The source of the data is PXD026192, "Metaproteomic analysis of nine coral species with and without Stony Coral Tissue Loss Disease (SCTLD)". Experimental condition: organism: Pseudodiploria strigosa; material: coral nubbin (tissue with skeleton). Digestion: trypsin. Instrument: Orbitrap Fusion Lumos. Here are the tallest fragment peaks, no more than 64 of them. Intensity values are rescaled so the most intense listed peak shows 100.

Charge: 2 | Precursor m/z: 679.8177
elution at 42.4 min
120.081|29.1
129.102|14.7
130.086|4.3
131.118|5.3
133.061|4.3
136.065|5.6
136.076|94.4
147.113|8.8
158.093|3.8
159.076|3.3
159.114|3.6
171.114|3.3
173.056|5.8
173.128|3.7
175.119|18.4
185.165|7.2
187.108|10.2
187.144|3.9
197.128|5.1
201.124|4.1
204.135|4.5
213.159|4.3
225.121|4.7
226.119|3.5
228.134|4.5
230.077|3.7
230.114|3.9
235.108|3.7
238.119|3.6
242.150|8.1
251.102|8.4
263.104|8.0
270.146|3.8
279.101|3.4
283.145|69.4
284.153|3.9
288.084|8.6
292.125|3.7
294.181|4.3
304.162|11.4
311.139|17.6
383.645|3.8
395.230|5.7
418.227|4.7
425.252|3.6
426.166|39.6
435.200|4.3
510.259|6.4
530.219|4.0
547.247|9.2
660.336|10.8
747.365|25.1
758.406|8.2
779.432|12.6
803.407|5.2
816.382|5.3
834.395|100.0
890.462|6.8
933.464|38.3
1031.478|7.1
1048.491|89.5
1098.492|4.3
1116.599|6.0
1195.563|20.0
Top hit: YFDVSSLNEER
Certainty: 99%
Other contenders: n/a
PTMs: none
Theoretical neutral mass: 1357.6150 Da
Backbone bonds with an ion: 9 of 10
Residues the ladder does not order: N8-E9
Assignments: y7 834.395, imm. Y 136.076, y9 1048.491, a2 283.145, b3 426.166, y8 933.464, imm. F 120.081, y6 747.365, y10 1195.563, y1 175.119, b2 311.139, y2 304.162, y5 660.336, internal VS 187.108, y4 547.247, internal FD 263.104, y7-H2O 816.382, internal LN 228.134, internal SL 201.124, y4-NH3 530.219, y1-NH3 158.093, internal FD-CO 235.108, internal SL-CO 173.128, internal VS-CO 159.114